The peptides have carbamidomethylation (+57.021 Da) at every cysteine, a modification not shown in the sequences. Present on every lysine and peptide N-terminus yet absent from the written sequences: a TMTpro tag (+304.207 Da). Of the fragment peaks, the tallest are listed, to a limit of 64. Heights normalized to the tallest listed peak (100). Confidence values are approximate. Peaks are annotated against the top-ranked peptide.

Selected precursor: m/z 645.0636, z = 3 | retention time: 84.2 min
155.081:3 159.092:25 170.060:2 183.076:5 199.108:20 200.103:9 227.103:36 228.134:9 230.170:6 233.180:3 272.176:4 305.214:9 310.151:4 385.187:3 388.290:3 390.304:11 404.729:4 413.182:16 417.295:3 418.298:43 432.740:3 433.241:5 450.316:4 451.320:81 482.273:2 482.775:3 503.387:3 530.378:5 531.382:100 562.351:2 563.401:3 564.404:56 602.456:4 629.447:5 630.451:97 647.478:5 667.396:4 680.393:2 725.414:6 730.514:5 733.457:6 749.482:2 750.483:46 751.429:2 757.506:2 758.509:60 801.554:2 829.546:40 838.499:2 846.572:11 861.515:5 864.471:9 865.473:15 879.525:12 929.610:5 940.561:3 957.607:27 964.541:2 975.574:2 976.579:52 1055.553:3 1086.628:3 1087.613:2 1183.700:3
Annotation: y(1) at 451.320; y(2) at 564.404; y(3) at 750.483; y(4) at 879.525; y(5) at 976.579; b(1) at 418.298; b(2) at 531.382; b(3) at 630.451; b(4) at 758.509; b(5) at 829.546; b(6) at 957.607; b(8) at 1183.700; y(3)-NH3 at 733.457; y(4)-H2O at 861.515; y(6)-H2O at 1086.628; y(6)-NH3 at 1087.613; a(1) at 390.304; a(2) at 503.387; a(3) at 602.456; a(4) at 730.514; a(5) at 801.554; a(6) at 929.610; internal-PE-CO at 199.108; internal-QA at 200.103; internal-PE at 227.103; internal-VQ at 228.134; internal-PEW at 413.182; imm W at 159.092; cleaved tag at 305.214
Rank 1: IIVQAQPEWLK, 99%
PTMs: only the fixed ones
Calculated monoisotopic mass: 1932.1694 Da
Mass error: -0.2 ppm
Explained intensity: 85%
Cleavages seen: 10 of 10
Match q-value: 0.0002
Neutral mass: 1932.169 Da
Residues the ladder does not order: none

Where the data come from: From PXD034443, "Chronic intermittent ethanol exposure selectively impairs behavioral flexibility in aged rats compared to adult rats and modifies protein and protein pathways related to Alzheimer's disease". Sample species: Rattus norvegicus. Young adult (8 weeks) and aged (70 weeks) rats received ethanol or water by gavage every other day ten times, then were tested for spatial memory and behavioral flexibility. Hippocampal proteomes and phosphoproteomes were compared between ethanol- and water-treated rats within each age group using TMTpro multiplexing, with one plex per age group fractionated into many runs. The sample: material: hippocampus; time: young adult (8 weeks old at start); tmt mix: ethanol gavage and water gavage rats; fraction: 14. The protein sample was treated with trypsin for digestion. The instrument was Q Exactive HF.